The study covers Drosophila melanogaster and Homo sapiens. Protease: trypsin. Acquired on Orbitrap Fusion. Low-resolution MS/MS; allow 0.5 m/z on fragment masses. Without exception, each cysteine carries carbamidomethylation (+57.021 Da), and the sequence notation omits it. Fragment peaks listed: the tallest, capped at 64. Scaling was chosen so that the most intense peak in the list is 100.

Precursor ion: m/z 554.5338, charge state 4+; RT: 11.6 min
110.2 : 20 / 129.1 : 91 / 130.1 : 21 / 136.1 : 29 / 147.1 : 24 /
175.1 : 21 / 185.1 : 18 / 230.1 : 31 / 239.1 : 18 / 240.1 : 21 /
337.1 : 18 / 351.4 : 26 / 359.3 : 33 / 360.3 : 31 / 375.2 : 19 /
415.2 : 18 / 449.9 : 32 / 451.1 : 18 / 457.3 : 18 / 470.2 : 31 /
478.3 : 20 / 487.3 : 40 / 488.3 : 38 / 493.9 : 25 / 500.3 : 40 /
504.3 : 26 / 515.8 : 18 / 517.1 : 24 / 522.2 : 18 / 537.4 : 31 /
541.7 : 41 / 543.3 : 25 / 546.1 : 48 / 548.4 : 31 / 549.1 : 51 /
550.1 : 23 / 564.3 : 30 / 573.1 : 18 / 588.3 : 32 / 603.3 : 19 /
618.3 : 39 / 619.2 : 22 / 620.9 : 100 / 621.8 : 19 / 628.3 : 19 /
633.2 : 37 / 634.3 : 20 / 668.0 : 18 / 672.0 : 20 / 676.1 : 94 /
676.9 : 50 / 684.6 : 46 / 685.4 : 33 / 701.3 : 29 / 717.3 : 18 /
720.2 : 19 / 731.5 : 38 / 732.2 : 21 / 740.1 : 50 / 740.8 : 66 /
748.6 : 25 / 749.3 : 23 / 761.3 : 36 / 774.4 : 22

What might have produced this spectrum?
KETQMTQQLQTHKEELSR
Confidence: 0.99
Lower-ranked matches: none found

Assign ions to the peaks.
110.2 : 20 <immonium H> / 129.1 : 91 <unknown> / 130.1 : 21 <unknown> / 136.1 : 29 <unknown> / 147.1 : 24 <unknown> /
175.1 : 21 <y1> / 185.1 : 18 <unknown> / 230.1 : 31 <a2> / 239.1 : 18 <unknown> / 240.1 : 21 <b2-H2O> /
337.1 : 18 <unknown> / 351.4 : 26 <unknown> / 359.3 : 33 <b3> / 360.3 : 31 <unknown> / 375.2 : 19 <y3> /
415.2 : 18 <unknown> / 449.9 : 32 <y7²⁺> / 451.1 : 18 <unknown> / 457.3 : 18 <unknown> / 470.2 : 31 <unknown> /
478.3 : 20 <unknown> / 487.3 : 40 <b4> / 488.3 : 38 <unknown> / 493.9 : 25 <unknown> / 500.3 : 40 <unknown> /
504.3 : 26 <y4> / 515.8 : 18 <unknown> / 517.1 : 24 <unknown> / 522.2 : 18 <unknown> / 537.4 : 31 <unknown> /
541.7 : 41 <unknown> / 543.3 : 25 <unknown> / 546.1 : 48 <unknown> / 548.4 : 31 <unknown> / 549.1 : 51 <unknown> /
550.1 : 23 <unknown> / 564.3 : 30 <y9²⁺> / 573.1 : 18 <unknown> / 588.3 : 32 <unknown> / 603.3 : 19 <unknown> /
618.3 : 39 <b5> / 619.2 : 22 <unknown> / 620.9 : 100 <y10²⁺> / 621.8 : 19 <unknown> / 628.3 : 19 <unknown> /
633.2 : 37 <y5> / 634.3 : 20 <y5+i> / 668.0 : 18 <unknown> / 672.0 : 20 <unknown> / 676.1 : 94 <unknown> /
676.9 : 50 <unknown> / 684.6 : 46 <unknown> / 685.4 : 33 <unknown> / 701.3 : 29 <b6-H2O> / 717.3 : 18 <unknown> /
720.2 : 19 <unknown> / 731.5 : 38 <unknown> / 732.2 : 21 <unknown> / 740.1 : 50 <unknown> / 740.8 : 66 <unknown> /
748.6 : 25 <unknown> / 749.3 : 23 <unknown> / 761.3 : 36 <y6> / 774.4 : 22 <unknown>

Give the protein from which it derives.
Structural maintenance of chromosomes protein (SMC3, Q24098, Drosophila melanogaster), residues 506 to 523 (not unique: other genes encoding it, 2).

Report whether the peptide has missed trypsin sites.
2 left uncut: after K1 and K13.

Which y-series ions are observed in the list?
y1, y3, y4, y5, y6, y7, y9 and y10.